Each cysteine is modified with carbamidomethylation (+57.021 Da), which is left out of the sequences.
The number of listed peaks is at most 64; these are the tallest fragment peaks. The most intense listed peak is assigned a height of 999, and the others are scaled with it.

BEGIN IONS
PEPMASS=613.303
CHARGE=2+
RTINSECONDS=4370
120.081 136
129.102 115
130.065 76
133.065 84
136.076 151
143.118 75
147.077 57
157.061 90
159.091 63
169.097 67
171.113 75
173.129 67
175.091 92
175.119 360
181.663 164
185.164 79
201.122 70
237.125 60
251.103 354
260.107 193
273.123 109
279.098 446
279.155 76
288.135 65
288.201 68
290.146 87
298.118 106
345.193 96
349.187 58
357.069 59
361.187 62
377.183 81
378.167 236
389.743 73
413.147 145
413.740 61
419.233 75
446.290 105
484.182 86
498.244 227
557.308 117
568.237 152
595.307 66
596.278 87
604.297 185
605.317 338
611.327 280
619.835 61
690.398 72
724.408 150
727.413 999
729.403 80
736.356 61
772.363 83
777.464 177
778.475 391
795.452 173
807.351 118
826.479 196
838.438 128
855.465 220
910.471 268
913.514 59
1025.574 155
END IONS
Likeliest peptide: EWDALLHADR
ID confidence: secure
Modifications: none; Calculated monoisotopic mass: 1224.5887 Da; Backbone bonds with an ion: 8 of 9; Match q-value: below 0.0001; Organism: Mycobacterium tuberculosis; Stretches of unproven order: E1-W2
Ions assigned:
159.091: W immonium
175.119: y1+
273.123: y2-NH3+
288.135: a2+
290.146: y2+
298.118: b2-H2O+
361.187: y3+
413.147: b3-H2O+
484.182: b4-H2O+
498.244: y4+
604.297: p-H2O++
611.327: y5+
724.408: y6+
795.452: y7+
910.471: y8+

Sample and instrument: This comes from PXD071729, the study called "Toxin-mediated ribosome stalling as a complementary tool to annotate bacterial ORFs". Species of origin: Mycobacterium tuberculosis H37Rv. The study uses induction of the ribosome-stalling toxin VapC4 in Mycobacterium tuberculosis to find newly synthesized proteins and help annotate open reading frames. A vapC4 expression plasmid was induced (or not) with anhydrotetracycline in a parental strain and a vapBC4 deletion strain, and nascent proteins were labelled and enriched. Protein cleavage by trypsin. Measurements were performed with Orbitrap Eclipse as the instrument.